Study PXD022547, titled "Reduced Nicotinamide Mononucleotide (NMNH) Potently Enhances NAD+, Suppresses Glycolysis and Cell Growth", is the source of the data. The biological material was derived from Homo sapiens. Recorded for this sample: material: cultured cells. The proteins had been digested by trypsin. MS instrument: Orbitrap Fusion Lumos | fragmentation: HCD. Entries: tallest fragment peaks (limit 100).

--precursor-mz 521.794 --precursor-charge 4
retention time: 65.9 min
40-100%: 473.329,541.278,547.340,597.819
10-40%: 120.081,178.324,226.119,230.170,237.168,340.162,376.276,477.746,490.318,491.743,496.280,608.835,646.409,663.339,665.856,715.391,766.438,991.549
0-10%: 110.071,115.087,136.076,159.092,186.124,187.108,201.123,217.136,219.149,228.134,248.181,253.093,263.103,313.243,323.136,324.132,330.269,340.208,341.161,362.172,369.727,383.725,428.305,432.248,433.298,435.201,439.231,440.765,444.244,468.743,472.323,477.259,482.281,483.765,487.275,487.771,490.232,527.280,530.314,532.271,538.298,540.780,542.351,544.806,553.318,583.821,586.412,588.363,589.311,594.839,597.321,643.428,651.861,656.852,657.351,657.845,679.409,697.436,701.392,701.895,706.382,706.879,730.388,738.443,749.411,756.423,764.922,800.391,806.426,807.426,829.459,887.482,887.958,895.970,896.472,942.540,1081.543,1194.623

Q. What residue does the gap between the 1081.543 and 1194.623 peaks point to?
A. Spacing 113.080 -> leucine or isoleucine (L/I), residue mass 113.084.

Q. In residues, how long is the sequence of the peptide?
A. Residues: 15.

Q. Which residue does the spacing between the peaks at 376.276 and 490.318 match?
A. The observed gap, 114.042, agrees with the residue mass of asparagine (N), 114.043.

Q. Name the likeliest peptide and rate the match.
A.
  (+229.16)-DHADSNIVIMLVGNK(+229.16) [confident]

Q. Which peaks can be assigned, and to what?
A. b8++ 541.278, y3 547.340, b9++ 597.819, b7++ 491.743, y1 376.276, intact tag 230.170, y12++ 766.438, b10++ 663.339, y2 490.318, y4 646.409, y12++++ 383.725, b6++ 435.201, immonium H 110.071, y3-NH3 530.314, b8 1081.543, b9 1194.623, b9-NH3++ 589.311, b8-H2O++ 532.271, internal HAD 324.132